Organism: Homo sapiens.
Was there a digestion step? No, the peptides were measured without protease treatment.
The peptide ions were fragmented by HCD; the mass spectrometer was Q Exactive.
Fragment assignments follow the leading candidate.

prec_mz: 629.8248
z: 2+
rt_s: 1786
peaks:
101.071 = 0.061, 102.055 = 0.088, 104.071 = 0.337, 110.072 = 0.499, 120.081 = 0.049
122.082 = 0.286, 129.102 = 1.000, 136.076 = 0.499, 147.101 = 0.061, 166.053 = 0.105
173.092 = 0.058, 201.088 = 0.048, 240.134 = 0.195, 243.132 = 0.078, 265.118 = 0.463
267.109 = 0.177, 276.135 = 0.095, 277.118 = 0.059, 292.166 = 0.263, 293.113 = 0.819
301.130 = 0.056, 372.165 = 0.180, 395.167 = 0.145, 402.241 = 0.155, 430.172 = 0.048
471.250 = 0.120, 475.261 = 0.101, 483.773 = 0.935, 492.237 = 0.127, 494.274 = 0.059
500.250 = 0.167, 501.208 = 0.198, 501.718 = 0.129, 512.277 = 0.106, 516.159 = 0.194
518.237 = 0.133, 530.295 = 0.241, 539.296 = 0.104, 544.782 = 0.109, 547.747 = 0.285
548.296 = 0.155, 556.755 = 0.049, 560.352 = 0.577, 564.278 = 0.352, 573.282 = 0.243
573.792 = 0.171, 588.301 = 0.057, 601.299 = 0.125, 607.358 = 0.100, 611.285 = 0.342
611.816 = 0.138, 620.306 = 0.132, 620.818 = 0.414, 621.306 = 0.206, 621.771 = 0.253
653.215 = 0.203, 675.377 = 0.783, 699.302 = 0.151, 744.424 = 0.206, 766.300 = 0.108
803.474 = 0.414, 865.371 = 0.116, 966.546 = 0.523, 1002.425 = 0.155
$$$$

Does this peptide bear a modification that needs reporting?
No modifications to list.

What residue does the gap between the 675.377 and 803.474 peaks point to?
Measured gap 128.097 versus residue mass 128.095: a match to lysine (K).

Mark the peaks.
- y8^2, 483.773
- b2, 293.113
- y6, 675.377
- y5, 560.352
- y8, 966.546
- imm Y, 136.076
- a2, 265.118
- y7, 803.474
- precursor-18^2, 620.818
- b9^2, 564.278
- internal YK, 292.166
- precursor-17^2, 621.306
- y7^2, 402.241
- y9^2, 548.296
- b5, 699.302
- y8-17^2, 475.261
- imm E, 102.055

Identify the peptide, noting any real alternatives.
{"YEYKDGSRKL": "99%"}

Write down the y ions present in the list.
y5, y6, y7, y8 and y9.

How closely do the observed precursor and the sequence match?
The calculated m/z is 629.8250, so the error is -0.2 ppm.

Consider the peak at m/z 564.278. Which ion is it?
m/z 564.278 is b9^2: the first 9 residues (YEYKDGSRK), charge 2+.

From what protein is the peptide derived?
Proteasome inhibitor PI31 subunit (PSMF1, Q92530), residues 69 to 78.